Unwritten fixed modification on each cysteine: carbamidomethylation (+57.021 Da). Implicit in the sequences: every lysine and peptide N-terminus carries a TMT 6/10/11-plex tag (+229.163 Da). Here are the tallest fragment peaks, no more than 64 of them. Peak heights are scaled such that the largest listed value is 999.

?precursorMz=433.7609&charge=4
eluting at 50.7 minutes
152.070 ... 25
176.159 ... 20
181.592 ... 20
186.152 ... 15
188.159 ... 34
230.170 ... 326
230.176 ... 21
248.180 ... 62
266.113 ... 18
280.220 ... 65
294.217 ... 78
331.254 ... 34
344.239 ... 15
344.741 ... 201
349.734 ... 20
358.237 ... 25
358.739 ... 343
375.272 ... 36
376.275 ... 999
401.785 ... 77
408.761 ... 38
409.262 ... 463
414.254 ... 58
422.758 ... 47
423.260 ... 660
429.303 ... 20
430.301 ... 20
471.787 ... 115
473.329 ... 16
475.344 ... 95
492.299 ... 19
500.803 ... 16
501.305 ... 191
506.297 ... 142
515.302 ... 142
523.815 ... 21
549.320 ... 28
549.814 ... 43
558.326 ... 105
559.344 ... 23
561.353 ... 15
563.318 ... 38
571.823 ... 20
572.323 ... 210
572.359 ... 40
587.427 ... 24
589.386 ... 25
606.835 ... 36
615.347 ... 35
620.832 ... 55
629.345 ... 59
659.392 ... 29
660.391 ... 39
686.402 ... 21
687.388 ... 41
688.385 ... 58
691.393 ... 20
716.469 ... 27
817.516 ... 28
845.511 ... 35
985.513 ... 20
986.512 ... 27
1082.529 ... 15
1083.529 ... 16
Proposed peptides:
1. KEEPSNNVK (0.99)
Mods: only the fixed ones | Chemical formula: C67[13C]12H133N16[15N]3O23 | Calculated mass: 1731.0135 Da | Mass error: +0.6 ppm | Explained intensity: 63%
Ion assignments: 376.275 [y1+]; 423.260 [b3++]; 358.739 [b2++]; 230.170 [cleaved tag]; 572.323 [b6++]; 506.297 [b5-H2O++]; 515.302 [b5++]; 471.787 [b4++]; 475.344 [y2+]; 294.217 [b1++]; 629.345 [b7++]; 414.254 [b3-H2O++]; 620.832 [b7-NH3++]; 572.359 [y3-NH3+]; 563.318 [b6-H2O++]; 845.511 [b3+]; 817.516 [a3+]; 716.469 [b2+]; 589.386 [y3+]; 587.427 [b1+]; 686.402 [y4-NH3+]; 349.734 [b2-H2O++]

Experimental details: The sample material stems from Sus scrofa domesticus. The enzyme used for digestion was trypsin. Peptides were fragmented with HCD and the spectra were recorded on Orbitrap Fusion Lumos.